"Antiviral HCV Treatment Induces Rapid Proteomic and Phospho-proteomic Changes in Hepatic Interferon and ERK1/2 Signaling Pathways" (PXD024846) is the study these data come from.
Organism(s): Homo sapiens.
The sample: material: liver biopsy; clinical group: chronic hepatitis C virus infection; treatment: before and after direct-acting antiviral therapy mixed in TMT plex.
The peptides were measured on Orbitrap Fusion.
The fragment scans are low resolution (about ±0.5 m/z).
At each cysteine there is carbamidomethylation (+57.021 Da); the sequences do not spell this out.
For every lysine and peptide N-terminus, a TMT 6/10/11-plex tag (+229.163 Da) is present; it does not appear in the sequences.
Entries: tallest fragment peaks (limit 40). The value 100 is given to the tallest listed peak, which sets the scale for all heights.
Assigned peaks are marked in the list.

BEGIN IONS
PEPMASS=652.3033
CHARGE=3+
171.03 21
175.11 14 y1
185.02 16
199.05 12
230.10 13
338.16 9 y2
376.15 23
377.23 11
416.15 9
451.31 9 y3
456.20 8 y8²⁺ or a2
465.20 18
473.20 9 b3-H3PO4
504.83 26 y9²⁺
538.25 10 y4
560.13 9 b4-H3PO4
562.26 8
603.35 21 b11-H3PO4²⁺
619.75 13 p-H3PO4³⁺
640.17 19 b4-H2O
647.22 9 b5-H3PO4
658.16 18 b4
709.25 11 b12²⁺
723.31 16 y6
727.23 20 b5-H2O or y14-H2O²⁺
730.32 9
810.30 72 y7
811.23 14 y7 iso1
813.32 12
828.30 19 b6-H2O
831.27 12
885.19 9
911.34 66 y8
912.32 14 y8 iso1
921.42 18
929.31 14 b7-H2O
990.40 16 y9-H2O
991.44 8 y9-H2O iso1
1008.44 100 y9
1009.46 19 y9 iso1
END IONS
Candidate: S[Phospho]SSSSTTPTSANSLYR
Estimated probability: 0.55
Next best: SS[Phospho]SSSTTPTSANSLYR (0.35)
These differ only in where the modification sits.
Protein: Cingulin-like protein 1 (CGNL1, Q0VF96)
Residues: 296-311